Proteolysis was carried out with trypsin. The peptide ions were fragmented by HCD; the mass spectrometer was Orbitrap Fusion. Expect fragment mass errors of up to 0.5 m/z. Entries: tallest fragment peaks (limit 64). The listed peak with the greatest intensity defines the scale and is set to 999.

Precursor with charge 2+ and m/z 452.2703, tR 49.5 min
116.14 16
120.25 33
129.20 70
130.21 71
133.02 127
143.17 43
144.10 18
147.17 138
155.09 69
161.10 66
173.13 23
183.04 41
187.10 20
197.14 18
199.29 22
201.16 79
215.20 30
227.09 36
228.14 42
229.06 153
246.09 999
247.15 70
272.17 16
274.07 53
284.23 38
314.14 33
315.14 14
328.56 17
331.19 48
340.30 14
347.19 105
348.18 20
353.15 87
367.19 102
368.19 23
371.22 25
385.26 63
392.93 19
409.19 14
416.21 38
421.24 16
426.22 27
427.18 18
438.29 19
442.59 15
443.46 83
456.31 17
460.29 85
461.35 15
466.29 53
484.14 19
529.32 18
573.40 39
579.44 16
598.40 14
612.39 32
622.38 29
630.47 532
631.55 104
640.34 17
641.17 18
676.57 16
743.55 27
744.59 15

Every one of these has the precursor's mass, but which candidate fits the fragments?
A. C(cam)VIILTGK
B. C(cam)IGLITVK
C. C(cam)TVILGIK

The answer is B.

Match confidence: 99%
Interpreted peaks: a_2 or y_2 at 246.09, y_6 at 630.47, y_2-NH3 at 229.06, y_1 at 147.17, a_1 at 133.02, y_3 at 347.19, y_6 13C at 631.55, y_4 at 460.29, precursor-H2O²⁺ at 443.46, b_2 at 274.07, b_3 at 331.19, y_2-H2O at 228.14, y_5 at 573.40, a_4 at 416.21, y_6-H2O at 612.39, y_7 at 743.55, b_4-H2O at 426.22, y_4 13C at 461.35, y_7 13C at 744.59